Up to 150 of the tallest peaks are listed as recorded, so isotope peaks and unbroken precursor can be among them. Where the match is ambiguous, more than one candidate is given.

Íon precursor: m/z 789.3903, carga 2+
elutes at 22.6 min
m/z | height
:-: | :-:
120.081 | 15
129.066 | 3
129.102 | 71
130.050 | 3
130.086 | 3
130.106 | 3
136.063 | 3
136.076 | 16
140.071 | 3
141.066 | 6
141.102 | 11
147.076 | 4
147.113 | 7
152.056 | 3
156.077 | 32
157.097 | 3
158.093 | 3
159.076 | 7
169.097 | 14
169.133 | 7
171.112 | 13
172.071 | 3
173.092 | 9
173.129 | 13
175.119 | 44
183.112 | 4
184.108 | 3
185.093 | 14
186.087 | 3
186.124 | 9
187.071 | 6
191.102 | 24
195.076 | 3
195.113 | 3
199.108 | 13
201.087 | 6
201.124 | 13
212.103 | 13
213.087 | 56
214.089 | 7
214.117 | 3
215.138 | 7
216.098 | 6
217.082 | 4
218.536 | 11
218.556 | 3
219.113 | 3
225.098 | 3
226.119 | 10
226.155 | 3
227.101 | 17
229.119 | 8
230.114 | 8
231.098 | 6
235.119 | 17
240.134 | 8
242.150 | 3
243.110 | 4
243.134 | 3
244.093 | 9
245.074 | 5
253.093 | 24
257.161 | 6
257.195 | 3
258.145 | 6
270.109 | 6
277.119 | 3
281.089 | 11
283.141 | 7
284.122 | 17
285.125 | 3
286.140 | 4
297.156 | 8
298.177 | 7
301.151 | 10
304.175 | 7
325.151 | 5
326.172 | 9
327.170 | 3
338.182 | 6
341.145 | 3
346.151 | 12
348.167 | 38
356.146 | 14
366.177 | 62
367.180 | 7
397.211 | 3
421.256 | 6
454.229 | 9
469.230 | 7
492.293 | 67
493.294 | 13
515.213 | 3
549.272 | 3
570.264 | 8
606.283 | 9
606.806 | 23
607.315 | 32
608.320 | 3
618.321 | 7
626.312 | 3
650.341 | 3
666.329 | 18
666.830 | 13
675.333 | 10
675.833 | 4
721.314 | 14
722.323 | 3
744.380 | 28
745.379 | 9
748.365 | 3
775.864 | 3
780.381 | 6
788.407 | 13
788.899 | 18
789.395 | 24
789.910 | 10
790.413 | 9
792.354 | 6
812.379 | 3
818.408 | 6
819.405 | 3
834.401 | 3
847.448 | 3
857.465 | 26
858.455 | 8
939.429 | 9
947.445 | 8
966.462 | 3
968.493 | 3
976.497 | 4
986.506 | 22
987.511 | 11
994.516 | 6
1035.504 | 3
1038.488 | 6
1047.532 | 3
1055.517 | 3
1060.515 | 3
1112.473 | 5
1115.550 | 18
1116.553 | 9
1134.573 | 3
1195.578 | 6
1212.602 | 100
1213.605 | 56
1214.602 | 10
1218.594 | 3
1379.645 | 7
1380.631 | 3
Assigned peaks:
120.081: immonium F
158.093: y1-NH3
159.076: int DA-CO
175.119: y1
187.071: int DA
199.108: int PE-CO
201.124: a2
215.138: int EL-CO
219.113: int AF
225.098: int DH-CO
227.101: int PE
229.119: b2
235.119: int HP
243.134: int EL
253.093: int DH
257.161: y2-NH3
338.182: a3
348.167: b3-H2O
356.146: int PEE
366.177: b3
367.180: b3+i
421.256: y3
469.230: int PEEL
492.293: y4
493.294: y4+i
549.272: y9-H2O^2
570.264: b10-H2O^2
606.806: y10^2
607.315: y5
608.320: y5+i
666.329: y11-H2O^2
666.830: y11-H2O^2+i
675.333: y11^2
675.833: y11^2+i
721.314: b6
722.323: b6+i
744.380: y6
745.379: y6+i
780.381: precursor-H2O^2
789.395: precursor^2
834.401: b7
857.465: y7
968.493: y8-H2O
986.506: y8
987.511: y8+i
1115.550: y9
1116.553: y9+i
1195.578: y10-NH3
1212.602: y10
1213.605: y10+i
1214.602: y10+2i
Candidate: LDHPEELHDAFVR (99%)
Mods: none
Elemental formula: C70H104N20O22
Monoisotopic mass: 1576.7634 Da
Precursor error: +1.7 ppm
Explained intensity: 53%
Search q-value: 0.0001
Protein: Catalase-peroxidase (katG, A0A177E2R1)
Specificity: one end was not made by the enzyme

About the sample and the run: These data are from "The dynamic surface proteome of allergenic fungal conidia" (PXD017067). Experimental condition: organism: Alternaria alternata; material: resting conidia. The digest was prepared with trypsin. Instrument = Q Exactive.